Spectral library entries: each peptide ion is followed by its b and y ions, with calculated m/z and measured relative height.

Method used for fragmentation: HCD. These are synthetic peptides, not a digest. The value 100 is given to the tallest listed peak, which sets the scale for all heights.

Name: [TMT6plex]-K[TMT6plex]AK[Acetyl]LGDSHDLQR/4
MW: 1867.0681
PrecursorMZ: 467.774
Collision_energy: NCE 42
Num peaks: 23
175.119 46 y1
276.862 2 b3+++
294.218 5 b1++
303.178 10 y2
329.736 6 b2++
334.677 21 y5++
378.193 9 y6++
414.789 43 b3++
416.262 46 y3
471.331 13 b4++
484.945 6 b9+++
499.842 16 b5++
531.289 70 y4
557.355 100 b6++
565.326 30 b11+++
600.871 18 b7++
641.331 3 y11++
668.347 7 y5
755.379 6 y6
828.571 2 b3
870.406 1 y7
927.428 5 y8
1040.512 3 y9

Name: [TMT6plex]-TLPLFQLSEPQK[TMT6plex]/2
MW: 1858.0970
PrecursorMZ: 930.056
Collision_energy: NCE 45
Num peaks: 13
331.218 100 b1
376.276 39 y1
444.302 50 b2
504.334 9 y2
541.355 7 b3
601.387 52 y3
654.439 18 b4
730.430 3 y4
801.507 10 b5
817.462 6 y5
929.566 8 b6
930.546 6 y6
1129.682 1 b8

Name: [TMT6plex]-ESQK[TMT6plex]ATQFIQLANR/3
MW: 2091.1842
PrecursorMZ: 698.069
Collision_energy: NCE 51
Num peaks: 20
175.119 100 y1
289.162 14 y2
359.213 57 b1
360.199 16 y3
446.245 27 b2
466.284 28 b4++
473.283 12 y4
501.803 19 b5++
552.327 24 b6++
574.303 23 b3
601.342 8 y5
616.356 36 b7++
689.890 8 b8++
714.426 6 y6
861.494 4 y7
931.561 3 b4
989.553 3 y8
1002.598 2 b5
1090.600 3 y9
1161.637 2 y10

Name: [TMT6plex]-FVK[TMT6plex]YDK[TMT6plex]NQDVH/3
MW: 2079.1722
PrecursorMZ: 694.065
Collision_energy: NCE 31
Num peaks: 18
156.077 100 y1
255.145 33 y2
370.172 6 y3
377.239 10 b1
417.286 4 b3++
476.307 6 b2
485.269 4 y6++
498.818 4 b4++
556.331 50 b5++
734.960 2 b6++
791.982 4 b7++
802.943 4 y9++
852.478 6 y10++
856.011 4 b8++
913.524 100 b9++
963.059 73 b10++
969.531 15 y6
1111.655 6 b5

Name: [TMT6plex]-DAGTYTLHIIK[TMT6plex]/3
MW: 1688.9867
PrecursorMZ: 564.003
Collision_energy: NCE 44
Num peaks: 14
345.197 15 b1
370.255 6 y4++
376.276 65 y1
416.234 10 b2
473.256 16 b3
489.360 100 y2
544.782 3 b8++
574.303 52 b4
602.444 48 y3
737.367 37 b5
739.503 10 y4
838.414 39 b6
852.587 2 y5
951.498 13 b7